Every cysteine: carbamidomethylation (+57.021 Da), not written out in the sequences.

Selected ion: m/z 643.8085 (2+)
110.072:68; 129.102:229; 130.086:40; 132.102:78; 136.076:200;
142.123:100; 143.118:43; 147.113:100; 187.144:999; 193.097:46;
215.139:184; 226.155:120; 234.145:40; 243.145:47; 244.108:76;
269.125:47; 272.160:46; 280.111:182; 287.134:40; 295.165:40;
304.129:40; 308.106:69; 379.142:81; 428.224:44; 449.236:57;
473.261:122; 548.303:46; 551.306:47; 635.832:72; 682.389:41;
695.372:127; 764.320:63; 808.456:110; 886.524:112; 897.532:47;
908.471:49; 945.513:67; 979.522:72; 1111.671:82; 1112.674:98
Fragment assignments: {"147.113": "y1 +K", "908.471": "y8", "308.106": "b2 +CF", "379.142": "b3 +A", "129.102": "y1-H2O", "130.086": "y1-NH3", "280.111": "a2", "136.076": "immonium Y"}
Leading candidate: CFAYEGIDAIK, probable
Mods: only the fixed ones; Elemental formula: C58H87N13O18S; Theoretical neutral mass: 1285.6013 Da; Intensity explained: 23%; Backbone bonds with an ion: 3 of 10; Neutral mass: 1285.602 Da; Residues whose order the peaks leave open: C1-F2, Y4-I10
Probably mixed in: WGVHLFVGGTSK/2 at m/z 644.35, with y2 234.145, b2 244.108, y5 449.236, y6 548.303, y7 695.372, y8 808.456, y9 945.513

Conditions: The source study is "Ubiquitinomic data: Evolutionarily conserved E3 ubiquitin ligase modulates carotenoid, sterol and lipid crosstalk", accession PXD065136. The sample was prepared from Phaffia rhodozyma. Conditions of this sample: strain: CBS 6938; material: cells; time: 12 h culture; extract: K-ε-GG ubiquitin remnant peptide enrichment. The sample was digested using trypsin. Mass spectrometer Q Exactive HF-X, fragmentation HCD.